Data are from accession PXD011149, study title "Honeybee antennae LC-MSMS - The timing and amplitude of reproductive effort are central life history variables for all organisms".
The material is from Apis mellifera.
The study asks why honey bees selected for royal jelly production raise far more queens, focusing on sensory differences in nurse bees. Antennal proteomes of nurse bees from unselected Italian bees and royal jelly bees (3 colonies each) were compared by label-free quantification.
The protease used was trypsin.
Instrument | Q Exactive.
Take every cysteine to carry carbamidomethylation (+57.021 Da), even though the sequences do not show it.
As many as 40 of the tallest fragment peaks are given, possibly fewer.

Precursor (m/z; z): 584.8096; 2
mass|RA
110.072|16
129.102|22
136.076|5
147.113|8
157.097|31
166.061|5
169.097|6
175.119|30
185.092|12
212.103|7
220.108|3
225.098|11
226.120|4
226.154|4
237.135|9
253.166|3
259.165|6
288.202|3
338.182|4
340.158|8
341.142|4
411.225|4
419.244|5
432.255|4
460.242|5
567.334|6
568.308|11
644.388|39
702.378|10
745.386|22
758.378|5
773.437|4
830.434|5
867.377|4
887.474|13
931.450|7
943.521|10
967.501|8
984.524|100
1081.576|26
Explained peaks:
157.097  a2
175.119  y1
185.092  b2
212.103  internal-PN
226.154  internal-PK
419.244  y3
644.388  y5
773.437  y6
887.474  y7
967.501  y8-NH3
984.524  y8
1081.576  y9
Candidate: SPPNEPKPFR - 0.99
Modified residues: none; Elemental formula: C53H81N15O15; Explained intensity: 57%; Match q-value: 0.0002; From protein: Neprilysin-2 isoform X1 (410380, A0A7M7R4N2); Protein positions: 167-176; Precursor neutral mass: 1167.605 Da; Order taken from the database: P6-K7, P8-F9